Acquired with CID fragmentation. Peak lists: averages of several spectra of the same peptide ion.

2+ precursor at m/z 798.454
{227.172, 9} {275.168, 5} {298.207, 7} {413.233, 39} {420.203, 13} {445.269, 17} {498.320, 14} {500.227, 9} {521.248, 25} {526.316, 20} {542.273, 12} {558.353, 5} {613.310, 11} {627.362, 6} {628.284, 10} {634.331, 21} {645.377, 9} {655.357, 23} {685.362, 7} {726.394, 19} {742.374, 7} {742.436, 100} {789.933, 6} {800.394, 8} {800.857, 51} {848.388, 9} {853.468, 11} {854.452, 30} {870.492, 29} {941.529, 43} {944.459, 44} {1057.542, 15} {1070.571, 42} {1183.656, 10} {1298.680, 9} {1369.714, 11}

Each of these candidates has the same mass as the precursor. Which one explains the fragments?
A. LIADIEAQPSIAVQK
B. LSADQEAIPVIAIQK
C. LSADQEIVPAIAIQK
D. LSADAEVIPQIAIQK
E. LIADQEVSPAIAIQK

A, namely LIADIEAQPSIAVQK. How many b and y ions match? 18 for A, 1 for B, 1 for C, 1 for D and 8 for E.

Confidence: 99%
Fragment ions: 227.17 b2; 275.17 y2; 298.21 b3; 413.23 b4; 445.27 y4; 498.32 a5; 526.32 b5; 558.35 y5; 627.36 a6; 655.36 b6; 685.36 y13^2; 726.39 b7; 742.44 y7; 789.93 p-17^2; 853.47 y8-17; 854.45 b8; 870.49 y8; 941.53 y9; 1070.57 y10; 1183.66 y11; 1298.68 y12; 1369.71 y13